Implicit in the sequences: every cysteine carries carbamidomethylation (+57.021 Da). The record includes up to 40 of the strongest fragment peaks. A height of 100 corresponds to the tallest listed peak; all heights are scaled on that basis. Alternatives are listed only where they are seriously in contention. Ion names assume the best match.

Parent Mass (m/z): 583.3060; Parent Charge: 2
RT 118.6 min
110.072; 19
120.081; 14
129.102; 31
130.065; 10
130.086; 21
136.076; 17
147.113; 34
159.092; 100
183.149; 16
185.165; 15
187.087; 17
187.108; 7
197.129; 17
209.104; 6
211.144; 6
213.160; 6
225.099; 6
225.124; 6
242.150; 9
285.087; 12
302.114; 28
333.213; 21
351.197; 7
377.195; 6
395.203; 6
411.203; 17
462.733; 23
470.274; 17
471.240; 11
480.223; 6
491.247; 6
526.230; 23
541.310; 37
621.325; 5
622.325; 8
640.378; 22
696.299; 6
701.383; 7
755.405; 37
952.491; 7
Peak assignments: 110.072 = imm. H, 129.102 = y_1-H2O, 130.086 = y_1-NH3, 147.113 = y_1, 159.092 = imm. W, 187.108 = internal SV, 197.129 = a_2, 209.104 = internal AH, 225.099 = internal HS, 225.124 = b_2, 302.114 = internal WD, 333.213 = y_3, 395.203 = internal VAHS, 411.203 = b_3, 462.733 = y_8-NH3²⁺, 470.274 = y_4, 526.230 = b_4, 541.310 = y_5, 640.378 = y_6, 755.405 = y_7
Peptide matches:
- (pyro)-QLWDVAHSVK: 99%
Calculated monoisotopic mass: 1164.5928 Da; Error: +4.0 ppm; Matched intensity: 71%; Protein's organism: Homo sapiens; Measured neutral mass: 1164.597 Da; Order not shown by the fragments: Q1-L2, S8-V9

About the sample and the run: The sample was taken from Homo sapiens. Conditions of this sample: method: Q Exactive, LC-MS/MS. The proteins underwent trypsin digestion. MS/MS fragmentation: HCD.